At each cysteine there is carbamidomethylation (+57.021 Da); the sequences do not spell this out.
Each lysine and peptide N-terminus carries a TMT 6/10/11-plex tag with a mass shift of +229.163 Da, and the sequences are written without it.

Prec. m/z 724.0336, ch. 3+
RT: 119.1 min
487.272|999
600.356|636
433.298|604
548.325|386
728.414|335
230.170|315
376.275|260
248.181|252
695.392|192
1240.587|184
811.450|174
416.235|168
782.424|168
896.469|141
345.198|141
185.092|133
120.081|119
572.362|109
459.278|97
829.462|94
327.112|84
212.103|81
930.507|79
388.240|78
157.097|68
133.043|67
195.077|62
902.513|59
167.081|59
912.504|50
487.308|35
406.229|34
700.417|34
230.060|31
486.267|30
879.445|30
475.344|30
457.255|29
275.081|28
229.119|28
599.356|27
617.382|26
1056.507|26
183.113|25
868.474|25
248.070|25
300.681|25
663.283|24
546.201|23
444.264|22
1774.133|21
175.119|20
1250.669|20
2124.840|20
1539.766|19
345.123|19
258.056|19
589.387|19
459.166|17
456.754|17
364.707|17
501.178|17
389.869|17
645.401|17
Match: DAAIQTTPSCNSFDGK (0.99)
Molecular formula: C86[13C]8H150N22[15N]2O32S | Monoisotopic mass: 2169.0778 Da | Protein match: Cordon-bleu protein-like 1 (COBLL1, Q53SF7) | Observed mass: 2169.079 Da
Interpreted peaks:
immonium F	120.08
immonium C(cam)	133.04
internal PS-CO	157.10
internal PS-H2O	167.08
internal PS	185.09
internal SC-H2O	230.06
tag ion	230.17
internal SC	248.07
internal CN	275.08
internal PSC-H2O	327.11
internal PSC	345.12
b1	345.20
y1	376.28
a2	388.24
b2	416.24
y2	433.30
internal PSCN	459.17
a3	459.28
b3	487.27
internal PSCNS	546.20
y3	548.33
a4	572.36
b4	600.36
y4	695.39
a5	700.42
b5	728.41
y5	782.42
b6-H2O	811.45
b6	829.46
y6-NH3	879.45
y6	896.47
a7	902.51
b7-H2O	912.50
b7	930.51
y7	1056.51
y9	1240.59

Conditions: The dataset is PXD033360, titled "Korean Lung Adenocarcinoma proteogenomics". Sample: Homo sapiens. Experimental condition: material: lung tissue; clinical group: never-smoker lung adenocarcinoma without EGFR or ALK alteration; extract: tryptic peptides, high-pH reversed-phase fraction, global proteome; fraction: 5. The enzyme used for digestion was trypsin. Data were collected with HCD fragmentation on Q Exactive.